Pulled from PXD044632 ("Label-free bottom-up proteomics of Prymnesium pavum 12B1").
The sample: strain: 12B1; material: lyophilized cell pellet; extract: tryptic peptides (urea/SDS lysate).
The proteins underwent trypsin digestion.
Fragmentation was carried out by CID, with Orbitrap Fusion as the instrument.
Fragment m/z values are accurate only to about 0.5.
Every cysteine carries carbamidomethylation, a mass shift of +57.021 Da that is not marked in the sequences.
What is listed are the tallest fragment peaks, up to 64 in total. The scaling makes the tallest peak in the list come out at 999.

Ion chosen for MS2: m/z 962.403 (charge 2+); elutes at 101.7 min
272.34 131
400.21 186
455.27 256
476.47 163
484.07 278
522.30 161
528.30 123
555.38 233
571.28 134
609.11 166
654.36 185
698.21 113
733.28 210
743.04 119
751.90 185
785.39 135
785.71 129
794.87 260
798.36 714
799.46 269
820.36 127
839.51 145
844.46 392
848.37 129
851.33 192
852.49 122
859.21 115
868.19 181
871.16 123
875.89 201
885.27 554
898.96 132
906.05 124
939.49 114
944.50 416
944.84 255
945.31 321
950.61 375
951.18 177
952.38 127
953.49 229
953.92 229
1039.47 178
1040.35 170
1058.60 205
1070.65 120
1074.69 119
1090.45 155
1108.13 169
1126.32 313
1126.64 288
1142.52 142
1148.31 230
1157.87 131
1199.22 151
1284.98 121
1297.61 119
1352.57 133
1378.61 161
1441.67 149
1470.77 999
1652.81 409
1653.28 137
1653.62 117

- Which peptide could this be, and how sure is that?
    [Acetyl]-MYFSNLSSTNQSEMDK, probability 0.99

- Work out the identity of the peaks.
  b3+ 484.07, y4+ 522.30, b4+ 571.28, y5+ 609.11, b6+ 798.36, b6+ isotope 799.46, y7+ 851.33, y7+ isotope 852.49, b7-NH3+ 868.19, y15++ 875.89, b7+ 885.27, parent-H2O++ 953.49, y9+ 1039.47, y10+ 1126.32, b11-H2O+ 1297.61